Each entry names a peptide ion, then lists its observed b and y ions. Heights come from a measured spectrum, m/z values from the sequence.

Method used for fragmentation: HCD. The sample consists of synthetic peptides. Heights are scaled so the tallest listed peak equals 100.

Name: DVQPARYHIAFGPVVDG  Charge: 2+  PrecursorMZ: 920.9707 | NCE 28
191.066   1 = y2
215.103   14 = b2
290.135   9 = y3
343.161   11 = b3
389.203   1 = y4
484.241   24 = b8^2
486.256   28 = y5
540.783   19 = b9^2
543.277   28 = y6
576.301   33 = b10^2
649.836   21 = b11^2
667.352   6 = b6
678.346   50 = b12^2
690.346   18 = y7
726.873   18 = b13^2
749.894   17 = y14^2
761.383   17 = y8
776.407   100 = b14^2
813.923   6 = y15^2
825.941   54 = b15^2
830.416   7 = b7
863.457   10 = y16^2
874.467   5 = y9
883.455   53 = b16^2
967.474   24 = b8
1011.526   4 = y10
1080.558   38 = b9
1151.596   35 = b10
1174.589   1 = y11
1298.664   31 = b11
1330.690   1 = y12
1355.686   17 = b12
1498.780   4 = y14

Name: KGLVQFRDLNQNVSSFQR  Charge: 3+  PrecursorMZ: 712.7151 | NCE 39
175.119   100 = y1
186.124   29 = b2
299.208   23 = b3
303.178   15 = y2
398.276   10 = b4
450.246   17 = y3
472.769   11 = b8^2
537.278   32 = y4
586.333   10 = b10^2
624.310   100 = y5
650.362   6 = b11^2
707.383   10 = b12^2
723.378   40 = y6
732.371   10 = y12^2
805.905   25 = y13^2
837.421   45 = y7
869.935   37 = y14^2
919.469   38 = y15^2
944.531   7 = b8
965.480   17 = y8
976.011   18 = y16^2
1004.522   81 = y17^2
1079.523   18 = y9
1171.658   9 = b10
1192.607   18 = y10
1307.634   10 = y11

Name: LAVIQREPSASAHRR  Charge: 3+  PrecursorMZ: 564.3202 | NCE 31
175.119   47 = y1
185.128   43 = b2
234.643   5 = y3^2
270.162   4 = y4^2
284.197   21 = b3
313.678   7 = y5^2
331.220   4 = y2
349.196   5 = y6^2
397.281   3 = b4
405.745   2 = b7^2
441.239   100 = y8^2
468.279   4 = y3
505.760   5 = y9^2
539.316   2 = y4
583.810   4 = y10^2
626.348   8 = y5
647.840   14 = y11^2
681.441   3 = b6
697.385   3 = y6
704.382   28 = y12^2
753.916   26 = y13^2
758.921   27 = b14^2
789.435   23 = y14^2
810.483   26 = b7
881.470   2 = y8
1065.605   2 = b10
1223.674   2 = b12
1360.733   1 = b13

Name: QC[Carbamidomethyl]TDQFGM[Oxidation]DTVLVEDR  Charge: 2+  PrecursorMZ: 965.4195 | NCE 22
175.119   16 = y1
289.096   19 = b2
290.146   24 = y2
390.144   5 = b3
419.188   100 = y3
505.171   12 = b4
518.257   45 = y4
631.341   71 = y5
633.230   9 = b5
713.338   4 = y12^2
730.409   11 = y6
780.298   14 = b6
821.375   7 = y14^2
831.457   12 = y7
901.390   9 = y15^2
946.484   19 = y8
984.355   4 = b8
1093.519   10 = y9
1150.541   67 = y10
1200.430   3 = b10
1297.609   40 = y11
1299.498   11 = b11
1412.582   9 = b12
1425.668   12 = y12
1511.651   16 = b13
1540.695   8 = y13
1640.693   5 = b14
1641.742   19 = y14
1755.720   3 = b15

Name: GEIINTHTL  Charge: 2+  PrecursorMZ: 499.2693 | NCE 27
132.102   2 = y1
187.071   55 = b2
233.150   3 = y2
293.153   1 = y5^2
300.155   56 = b3
349.695   4 = y6^2
370.208   16 = y3
406.237   21 = y7^2
413.239   6 = b4
471.256   15 = y4
527.282   1 = b5
585.299   90 = y5
628.330   1 = b6
698.383   100 = y6
765.389   1 = b7
811.467   42 = y7
866.437   1 = b8

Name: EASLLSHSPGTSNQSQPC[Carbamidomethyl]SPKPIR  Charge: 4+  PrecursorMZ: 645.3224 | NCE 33
175.119   10 = y1
201.087   14 = b2
288.119   7 = b3
288.203   1 = y2
305.705   3 = y5^2
318.845   1 = y8^3
349.221   3 = y6^2
385.256   23 = y3
401.203   2 = b4
429.237   3 = y7^2
433.228   1 = y11^3
471.242   1 = y12^3
477.763   100 = y8^2
500.253   1 = y13^3
513.351   1 = y4
514.287   1 = b5
533.935   1 = y14^3
540.770   1 = b11^2
541.792   5 = y9^2
585.308   37 = y10^2
610.404   16 = y5
614.304   4 = y17^3
649.338   12 = y11^2
659.990   2 = y18^3
689.001   3 = y19^3
697.436   10 = y6
705.336   1 = b14^2
706.359   10 = y12^2
726.696   4 = y20^3
738.378   1 = b7
749.875   7 = y13^2
764.390   1 = y21^3
793.401   5 = y22^3
825.410   3 = b8
828.910   2 = y15^2
857.466   6 = y7
861.408   1 = b17^2
877.436   13 = y16^2
920.952   5 = y17^2
922.463   1 = b9
954.519   53 = y8
979.484   2 = b10
989.482   1 = y18^2
1032.998   1 = y19^2
1080.532   2 = b11
1082.578   4 = y9
1167.564   1 = b12
1169.609   5 = y10
1281.607   1 = b13
1297.668   1 = y11

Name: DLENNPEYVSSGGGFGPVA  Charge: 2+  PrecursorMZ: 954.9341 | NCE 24
229.118   7 = b2
286.176   33 = y3
343.198   40 = y4
358.161   7 = b3
472.204   5 = b4
490.266   9 = y5
547.287   4 = y6
586.247   36 = b5
604.309   4 = y7
661.330   10 = y8
748.362   19 = y9
812.342   15 = b7
835.394   100 = y10
934.463   36 = y11
975.405   31 = b8
1074.474   49 = b9
1097.526   9 = y12
1161.506   7 = b10
1323.622   15 = y14

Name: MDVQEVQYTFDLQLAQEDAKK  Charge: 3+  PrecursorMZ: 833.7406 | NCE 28
147.113   8 = y1
247.075   100 = b2
275.208   5 = y2
346.143   43 = b3
346.245   9 = y3
451.751   4 = y8^2
461.272   9 = y4
474.202   20 = b4
515.780   2 = y9^2
572.322   6 = y10^2
590.314   9 = y5
603.244   26 = b5
629.836   5 = y11^2
702.313   15 = b6
703.370   8 = y12^2
718.373   17 = y6
753.894   19 = y13^2
789.410   38 = y7
830.371   6 = b7
835.425   40 = y14^2
899.455   46 = y15^2
902.494   30 = y8
948.989   59 = y16^2
993.435   4 = b8
1013.510   79 = y17^2
1030.553   15 = y9
1077.539   38 = y18^2
1127.073   12 = y19^2
1143.637   12 = y10
1184.587   15 = y20^2
1258.664   10 = y11
1356.578   2 = b11
1405.732   10 = y12
1506.780   12 = y13
1669.843   7 = y14
1797.902   2 = y15

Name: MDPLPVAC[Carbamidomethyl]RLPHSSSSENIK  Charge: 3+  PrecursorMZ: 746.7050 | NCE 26
147.113   3 = y1
247.075   6 = b2
344.127   13 = b3
457.212   7 = b4
625.823   1 = b11^2
737.868   7 = b13^2
757.873   3 = y13^2
793.391   7 = y14^2
842.925   2 = y15^2
851.411   3 = y8
891.452   100 = y16^2
947.994   4 = y17^2
989.959   3 = b18^2
996.520   16 = y18^2
1046.501   1 = b19^2
1054.034   1 = y19^2